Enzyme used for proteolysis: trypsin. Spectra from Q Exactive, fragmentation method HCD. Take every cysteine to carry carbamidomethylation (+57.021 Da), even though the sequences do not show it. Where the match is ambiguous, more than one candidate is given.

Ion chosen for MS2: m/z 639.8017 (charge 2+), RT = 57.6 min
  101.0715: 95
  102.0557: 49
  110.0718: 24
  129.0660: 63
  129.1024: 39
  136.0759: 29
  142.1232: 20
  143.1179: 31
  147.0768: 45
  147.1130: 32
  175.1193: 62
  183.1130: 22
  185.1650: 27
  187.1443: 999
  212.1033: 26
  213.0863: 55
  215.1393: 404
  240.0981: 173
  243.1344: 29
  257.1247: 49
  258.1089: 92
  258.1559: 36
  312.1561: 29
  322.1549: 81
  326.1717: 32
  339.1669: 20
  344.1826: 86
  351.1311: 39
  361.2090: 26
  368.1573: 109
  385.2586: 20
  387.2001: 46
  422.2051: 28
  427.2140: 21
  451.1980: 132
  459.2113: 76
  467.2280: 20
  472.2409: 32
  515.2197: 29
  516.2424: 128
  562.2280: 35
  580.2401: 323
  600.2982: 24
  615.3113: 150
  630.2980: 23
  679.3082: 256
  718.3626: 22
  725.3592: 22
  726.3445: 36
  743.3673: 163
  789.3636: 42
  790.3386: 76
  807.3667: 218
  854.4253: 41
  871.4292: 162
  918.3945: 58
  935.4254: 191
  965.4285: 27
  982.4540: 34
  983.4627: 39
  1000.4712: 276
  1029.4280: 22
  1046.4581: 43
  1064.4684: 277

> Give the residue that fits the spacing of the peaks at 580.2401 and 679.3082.
That is a gap of 99.0681, so it matches valine (V) (residue mass 99.0684).

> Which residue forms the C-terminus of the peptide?
Arginine (R).

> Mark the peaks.
y1 175.12
y2 322.15
y3 451.20
y4 580.24
y5 679.31
y6 807.37
y7 935.43
y8 1064.47
b2 215.14
b3 344.18
b4 472.24
b5 600.30
y2-CH4SO 258.16
y3-CH4SO 387.20
y4-CH4SO 516.24
y4-H2O 562.23
y5-CH4SO 615.31
y6-CH4SO 743.37
y6-H2O 789.36
y6-NH3 790.34
y7-CH4SO 871.43
y7-NH3 918.39
y7-H2O++ 459.21
y8-CH4SO 1000.47
y8-H2O 1046.46
b3-H2O 326.17
a2 187.14
internal EQ-H2O 240.10
internal LE 243.13
internal QQ 257.12
internal EQ 258.11
Q immonium 101.07
E immonium 102.06

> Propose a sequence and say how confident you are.
1. TLEQQVEEM[Oxidation]R (99%)

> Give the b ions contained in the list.
b2, b3, b4 and b5.

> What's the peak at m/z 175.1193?
You are looking at y1 at m/z 175.1193, which corresponds to the last residue (R), charge 1+.